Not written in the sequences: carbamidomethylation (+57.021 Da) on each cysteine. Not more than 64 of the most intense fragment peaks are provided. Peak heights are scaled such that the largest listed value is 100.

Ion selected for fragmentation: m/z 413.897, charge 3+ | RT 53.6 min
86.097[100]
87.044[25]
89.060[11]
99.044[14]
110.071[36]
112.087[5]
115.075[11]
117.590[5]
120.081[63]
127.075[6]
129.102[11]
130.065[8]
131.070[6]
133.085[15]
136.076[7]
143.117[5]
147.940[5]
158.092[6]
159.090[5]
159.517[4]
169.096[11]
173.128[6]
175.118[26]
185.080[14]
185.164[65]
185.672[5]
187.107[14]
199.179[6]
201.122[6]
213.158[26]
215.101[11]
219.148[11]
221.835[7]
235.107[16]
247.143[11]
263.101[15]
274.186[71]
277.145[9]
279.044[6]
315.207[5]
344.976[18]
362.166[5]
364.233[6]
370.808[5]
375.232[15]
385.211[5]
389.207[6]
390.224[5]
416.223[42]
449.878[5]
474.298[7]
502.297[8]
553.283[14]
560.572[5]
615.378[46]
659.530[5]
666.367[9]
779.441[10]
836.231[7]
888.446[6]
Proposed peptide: VDFVLLHPGSR, 99%
Modifications: none
Intensity explained: 39%
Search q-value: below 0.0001
Protein's organism: Nitrospira moscoviensis
Precursor neutral mass: 1238.669 Da
Order not shown by the fragments: V1-D2, P8-S10
Marked peaks: 175.12 y1; 416.22 y4; 553.28 y5; 277.15 y5²⁺; 666.37 y6; 779.44 y7; 390.22 y7²⁺; 215.10 b2; 362.17 b3; 158.09 y1-NH3; 187.11 a2; 364.23 int(LLH); 86.10 immonium L/I; 110.07 immonium H; 112.09 immonium R-NH3; 120.08 immonium F

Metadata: This one is from Nitrospira moscoviensis. Protein cleavage by trypsin. These spectra were measured on Q Exactive.